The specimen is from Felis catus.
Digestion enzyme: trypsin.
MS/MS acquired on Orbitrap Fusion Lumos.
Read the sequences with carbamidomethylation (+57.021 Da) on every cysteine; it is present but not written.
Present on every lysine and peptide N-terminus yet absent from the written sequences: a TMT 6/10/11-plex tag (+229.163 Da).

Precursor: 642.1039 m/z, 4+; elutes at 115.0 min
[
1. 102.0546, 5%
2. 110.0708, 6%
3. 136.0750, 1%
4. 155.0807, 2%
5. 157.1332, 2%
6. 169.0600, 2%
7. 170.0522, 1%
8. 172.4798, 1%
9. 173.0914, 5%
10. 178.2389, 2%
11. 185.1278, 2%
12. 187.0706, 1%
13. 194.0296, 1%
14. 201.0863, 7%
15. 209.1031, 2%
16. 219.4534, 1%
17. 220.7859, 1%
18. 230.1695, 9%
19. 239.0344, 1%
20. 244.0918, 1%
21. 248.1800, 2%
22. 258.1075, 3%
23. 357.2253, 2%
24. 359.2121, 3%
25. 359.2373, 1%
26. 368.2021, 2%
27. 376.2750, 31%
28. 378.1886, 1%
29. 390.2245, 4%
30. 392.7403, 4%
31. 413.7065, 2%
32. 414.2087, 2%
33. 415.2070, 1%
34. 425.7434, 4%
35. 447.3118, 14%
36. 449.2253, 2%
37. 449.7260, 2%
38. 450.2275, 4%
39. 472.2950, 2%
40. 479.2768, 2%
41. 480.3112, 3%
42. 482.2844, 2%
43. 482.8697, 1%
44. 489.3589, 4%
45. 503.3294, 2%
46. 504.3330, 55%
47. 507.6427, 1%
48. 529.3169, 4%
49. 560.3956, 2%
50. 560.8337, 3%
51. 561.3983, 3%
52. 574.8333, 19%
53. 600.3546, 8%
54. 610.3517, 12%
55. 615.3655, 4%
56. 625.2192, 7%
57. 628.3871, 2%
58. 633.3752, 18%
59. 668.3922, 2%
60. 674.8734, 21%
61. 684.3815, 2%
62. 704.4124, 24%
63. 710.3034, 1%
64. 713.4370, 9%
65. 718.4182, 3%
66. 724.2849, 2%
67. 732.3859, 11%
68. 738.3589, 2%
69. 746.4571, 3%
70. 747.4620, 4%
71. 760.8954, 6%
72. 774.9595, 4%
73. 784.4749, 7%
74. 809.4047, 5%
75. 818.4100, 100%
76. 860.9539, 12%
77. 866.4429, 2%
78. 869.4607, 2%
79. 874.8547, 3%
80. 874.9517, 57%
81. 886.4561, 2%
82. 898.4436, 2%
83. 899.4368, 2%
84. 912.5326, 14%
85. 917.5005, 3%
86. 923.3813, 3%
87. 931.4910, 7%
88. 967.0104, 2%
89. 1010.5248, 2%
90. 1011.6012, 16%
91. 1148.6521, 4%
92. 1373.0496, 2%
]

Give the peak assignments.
{"376.28": "y(1)", "447.31": "y(2)", "504.33": "y(3)", "633.38": "y(4)", "704.41": "y(5)", "359.21": "b(1)", "472.30": "b(2)", "529.32": "b(3)", "600.35": "b(4)", "713.44": "b(5)", "784.47": "b(6)", "912.53": "b(7)", "1011.60": "b(8)", "1148.65": "b(9)", "574.83": "b(9)²⁺", "610.35": "b(10)²⁺", "674.87": "b(11)²⁺", "732.39": "b(12)²⁺", "760.90": "b(13)²⁺", "818.41": "b(14)²⁺", "874.95": "b(15)²⁺", "931.49": "b(16)²⁺", "967.01": "b(17)²⁺", "615.37": "y(4)-H2O", "1010.52": "y(18)-NH3²⁺", "809.40": "b(14)-H2O²⁺", "866.44": "b(15)-NH3²⁺", "157.13": "internal AI-CO", "169.06": "internal EG-H2O", "173.09": "internal AE-CO", "185.13": "internal AI", "187.07": "internal EG", "201.09": "internal AE", "209.10": "internal HA", "258.11": "internal AEG", "102.05": "E immonium", "110.07": "H immonium", "230.17": "whole tag"}

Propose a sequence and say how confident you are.
EIGAIAQVHAEN[+0.9840]GDLIAEGAK (confidence 0.99)